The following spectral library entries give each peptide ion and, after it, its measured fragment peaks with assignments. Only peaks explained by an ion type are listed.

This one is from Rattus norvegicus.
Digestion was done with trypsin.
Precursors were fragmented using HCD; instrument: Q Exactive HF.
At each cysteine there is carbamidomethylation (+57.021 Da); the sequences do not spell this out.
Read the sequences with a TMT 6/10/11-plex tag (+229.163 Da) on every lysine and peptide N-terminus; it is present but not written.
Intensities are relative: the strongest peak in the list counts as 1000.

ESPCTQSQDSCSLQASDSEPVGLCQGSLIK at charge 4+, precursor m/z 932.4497
picco 1837.798 int. 35 b14
picco 1709.730 int. 79 b13
picco 1596.651 int. 44 b12
picco 1509.614 int. 61 b11
picco 1400.816 int. 145 y11
picco 1349.586 int. 102 b10
picco 1262.553 int. 152 b9
picco 1204.697 int. 223 y9
picco 1129.511 int. 29 b8-H2O
picco 1034.589 int. 301 y7
picco 1019.467 int. 166 b7
picco 914.430 int. 43 b6-H2O
picco 874.557 int. 202 y6
picco 804.378 int. 221 b5
picco 786.368 int. 43 b5-H2O
picco 746.498 int. 565 y5
picco 703.329 int. 260 b4
picco 700.912 int. 498 y11²⁺
picco 692.401 int. 59 y11-NH3²⁺
picco 691.911 int. 45 y11-H2O²⁺
picco 689.478 int. 221 y4
picco 655.326 int. 73 int PVGLCQ
picco 602.445 int. 265 y3
picco 517.797 int. 62 y7²⁺
picco 489.360 int. 1000 y2
picco 446.245 int. 247 b2
picco 428.776 int. 38 y6-H2O²⁺
picco 418.159 int. 35 int SQDS
picco 400.219 int. 29 int SLQA
picco 376.276 int. 970 y1
picco 367.234 int. 73 int PVGL
picco 359.211 int. 86 b1
picco 346.119 int. 35 int CQG
picco 331.122 int. 90 int SQD
picco 329.183 int. 34 int SLQ
picco 289.096 int. 111 int CQ
picco 254.150 int. 128 int PVG
picco 248.070 int. 32 int SC
picco 244.093 int. 34 int QD
picco 242.150 int. 30 int LQ
picco 230.171 int. 59 whole tag
picco 216.098 int. 50 int QS
picco 203.067 int. 45 int DS
picco 201.124 int. 33 int SL
picco 200.103 int. 37 int QA
picco 197.129 int. 59 int PV
picco 169.134 int. 114 int PV-CO
picco 133.043 int. 126 imm(C(cam))
picco 101.072 int. 67 imm(Q)
Estimated probability: 99%

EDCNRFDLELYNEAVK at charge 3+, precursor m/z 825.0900
picco 1307.745 int. 114 y9
picco 1194.640 int. 70 y8
picco 1049.509 int. 92 b15²⁺
picco 1000.492 int. 208 y14²⁺
picco 999.961 int. 116 b14²⁺
picco 964.452 int. 125 b13²⁺
picco 952.532 int. 155 y6
picco 842.902 int. 130 b11²⁺
picco 819.418 int. 306 precursor-NH3³⁺
picco 819.085 int. 69 precursor-H2O³⁺
picco 789.460 int. 316 y5
picco 761.368 int. 195 b10²⁺
picco 704.821 int. 246 b9²⁺
picco 675.427 int. 112 y4
picco 583.760 int. 426 b7²⁺
picco 546.381 int. 282 y3
picco 475.347 int. 186 y2
picco 474.240 int. 218 b2
picco 376.277 int. 597 y1
picco 359.212 int. 155 b1
picco 230.170 int. 1000 whole tag
picco 136.076 int. 156 imm(Y)
picco 120.081 int. 91 imm(F)
Estimated probability: 99%